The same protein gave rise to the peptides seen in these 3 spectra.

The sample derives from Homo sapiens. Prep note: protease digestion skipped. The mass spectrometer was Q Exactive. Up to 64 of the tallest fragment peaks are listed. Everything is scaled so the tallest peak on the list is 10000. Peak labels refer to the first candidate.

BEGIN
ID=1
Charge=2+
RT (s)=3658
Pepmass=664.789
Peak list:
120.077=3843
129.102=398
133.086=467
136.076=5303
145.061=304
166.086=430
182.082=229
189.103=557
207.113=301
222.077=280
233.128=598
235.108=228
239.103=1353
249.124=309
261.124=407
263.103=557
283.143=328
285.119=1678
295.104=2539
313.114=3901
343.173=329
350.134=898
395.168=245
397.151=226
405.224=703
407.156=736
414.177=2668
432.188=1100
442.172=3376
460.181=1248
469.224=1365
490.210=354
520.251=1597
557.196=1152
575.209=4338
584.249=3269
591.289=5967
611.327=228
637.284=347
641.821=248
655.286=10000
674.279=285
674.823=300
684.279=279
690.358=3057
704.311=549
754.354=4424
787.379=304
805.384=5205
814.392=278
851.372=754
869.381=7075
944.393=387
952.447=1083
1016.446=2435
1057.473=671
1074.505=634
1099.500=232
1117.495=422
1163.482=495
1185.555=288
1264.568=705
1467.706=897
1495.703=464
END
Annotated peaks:
m/z 166.086: y1
m/z 469.224: y3
m/z 584.249: y4
m/z 655.286: y5
m/z 754.354: y6
m/z 869.381: y7
m/z 313.114: b4
m/z 460.181: b5
m/z 575.209: b6
m/z 674.279: b7
m/z 1016.446: b10
m/z 1163.482: b11
m/z 249.124: y2-64
m/z 405.224: y3-64
m/z 520.251: y4-64
m/z 591.289: y5-64
m/z 690.358: y6-64
m/z 805.384: y7-64
m/z 851.372: y7-18
m/z 952.447: y8-64
m/z 295.104: b4-18
m/z 442.172: b5-18
m/z 557.196: b6-18
m/z 285.119: a4
m/z 432.188: a5
m/z 145.061: internal-GS
m/z 207.113: internal-SF-28
m/z 235.108: internal-SF
m/z 263.103: internal-FD
m/z 343.173: internal-ADR
m/z 350.134: internal-SFD
m/z 407.156: internal-GSFD
m/z 490.210: internal-ADRM[Oxidation]
Suggested sequence: [Gln->pyro-Glu]-QGGSFDVADRM[Oxidation]F
Certainty: 99%
Lower-ranked matches: none

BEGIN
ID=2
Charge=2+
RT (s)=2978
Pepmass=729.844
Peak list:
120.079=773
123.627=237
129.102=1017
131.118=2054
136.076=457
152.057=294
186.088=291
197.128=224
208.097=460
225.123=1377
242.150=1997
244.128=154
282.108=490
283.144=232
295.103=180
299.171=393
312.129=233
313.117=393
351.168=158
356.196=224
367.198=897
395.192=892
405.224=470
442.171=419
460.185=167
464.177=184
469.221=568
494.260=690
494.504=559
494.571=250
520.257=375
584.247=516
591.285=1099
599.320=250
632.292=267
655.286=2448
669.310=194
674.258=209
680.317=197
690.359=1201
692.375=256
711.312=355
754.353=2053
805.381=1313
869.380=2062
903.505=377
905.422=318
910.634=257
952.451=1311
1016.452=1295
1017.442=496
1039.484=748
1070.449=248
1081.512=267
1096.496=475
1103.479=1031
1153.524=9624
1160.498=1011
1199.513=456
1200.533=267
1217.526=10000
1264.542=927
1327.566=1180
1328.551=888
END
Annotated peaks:
m/z 313.117: y2
m/z 469.221: y3
m/z 584.247: y4
m/z 655.286: y5
m/z 754.353: y6
m/z 869.380: y7
m/z 1016.452: y8
m/z 1103.479: y9
m/z 1160.498: y10
m/z 1217.526: y11
m/z 242.150: b2
m/z 299.171: b3
m/z 356.196: b4
m/z 405.224: y3-64
m/z 591.285: y5-64
m/z 690.359: y6-64
m/z 805.381: y7-64
m/z 952.451: y8-64
m/z 1039.484: y9-64
m/z 1096.496: y10-64
m/z 1153.524: y11-64
m/z 1199.513: y11-18
m/z 1327.566: y12-18
m/z 1328.551: y12-17
m/z 225.123: b2-17
m/z 186.088: internal-QG
m/z 120.079: imm. F
Suggested sequence: LQGGSFDVADRM[Oxidation]F
Certainty: 99%
Lower-ranked matches: none

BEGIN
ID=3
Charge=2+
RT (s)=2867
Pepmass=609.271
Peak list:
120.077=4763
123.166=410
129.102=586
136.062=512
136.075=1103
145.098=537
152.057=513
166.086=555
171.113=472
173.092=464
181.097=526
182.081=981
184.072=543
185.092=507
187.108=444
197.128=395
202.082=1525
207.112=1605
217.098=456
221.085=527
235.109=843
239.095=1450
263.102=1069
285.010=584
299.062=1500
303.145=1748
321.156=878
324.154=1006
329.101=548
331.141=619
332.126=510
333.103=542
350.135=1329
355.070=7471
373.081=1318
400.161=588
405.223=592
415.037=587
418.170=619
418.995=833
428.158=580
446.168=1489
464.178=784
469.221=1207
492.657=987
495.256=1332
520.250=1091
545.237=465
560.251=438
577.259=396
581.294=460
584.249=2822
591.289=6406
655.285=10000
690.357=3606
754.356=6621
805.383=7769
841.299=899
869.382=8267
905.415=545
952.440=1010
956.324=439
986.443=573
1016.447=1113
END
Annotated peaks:
m/z 166.086: y1
m/z 469.221: y3
m/z 584.249: y4
m/z 655.285: y5
m/z 754.356: y6
m/z 869.382: y7
m/z 1016.447: y8
m/z 202.082: b3
m/z 464.178: b5
m/z 905.415: b9
m/z 405.223: y3-64
m/z 520.250: y4-64
m/z 591.289: y5-64
m/z 690.357: y6-64
m/z 805.383: y7-64
m/z 184.072: b3-18
m/z 331.141: b4-18
m/z 446.168: b5-18
m/z 545.237: b6-18
m/z 332.126: internal-SFD-18
m/z 350.135: internal-SFD
Suggested sequence: GGSFDVADRM[Oxidation]F
Certainty: 99%
Lower-ranked matches: none

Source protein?
WD repeat- and FYVE domain-containing protein 4 (WDFY4, Q6ZS81).